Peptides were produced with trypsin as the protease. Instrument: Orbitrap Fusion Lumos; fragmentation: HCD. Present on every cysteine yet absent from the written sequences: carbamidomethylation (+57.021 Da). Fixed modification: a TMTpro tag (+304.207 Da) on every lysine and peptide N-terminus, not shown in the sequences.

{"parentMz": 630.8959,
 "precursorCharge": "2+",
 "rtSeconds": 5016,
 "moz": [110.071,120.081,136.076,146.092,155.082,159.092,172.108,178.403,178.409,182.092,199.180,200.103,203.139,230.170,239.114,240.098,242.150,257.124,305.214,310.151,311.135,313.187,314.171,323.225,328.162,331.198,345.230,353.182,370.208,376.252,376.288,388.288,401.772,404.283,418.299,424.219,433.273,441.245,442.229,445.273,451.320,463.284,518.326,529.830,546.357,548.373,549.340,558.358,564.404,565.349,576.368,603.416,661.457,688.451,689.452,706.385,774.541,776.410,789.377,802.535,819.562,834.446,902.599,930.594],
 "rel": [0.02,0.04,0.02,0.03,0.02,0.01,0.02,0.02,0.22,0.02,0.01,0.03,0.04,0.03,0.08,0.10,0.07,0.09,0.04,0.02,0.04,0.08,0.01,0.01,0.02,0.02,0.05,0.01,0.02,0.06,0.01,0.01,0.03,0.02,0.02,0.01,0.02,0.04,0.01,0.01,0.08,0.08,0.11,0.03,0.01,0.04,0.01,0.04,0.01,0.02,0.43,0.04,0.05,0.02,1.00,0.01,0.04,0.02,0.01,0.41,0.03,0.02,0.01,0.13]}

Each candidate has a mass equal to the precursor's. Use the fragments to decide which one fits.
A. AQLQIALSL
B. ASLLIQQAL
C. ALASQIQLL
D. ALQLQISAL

Answer: B

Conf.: firm
Interpreted peaks:
689.452 b4
576.368 b3
802.535 b5
930.594 b6
257.124 internal QQ
463.284 b2
313.187 y3-H2O
242.150 internal IQ
376.252 b1
661.457 a4
558.358 b3-H2O
441.245 y4-H2O
305.214 intact tag
548.373 a3
203.139 y2
774.541 a5
200.103 internal QA
370.208 internal IQQ
331.198 y3
328.162 internal QQA
172.108 internal QA-CO
902.599 a6
445.273 b2-H2O
314.171 y3-NH3
442.229 y4-NH3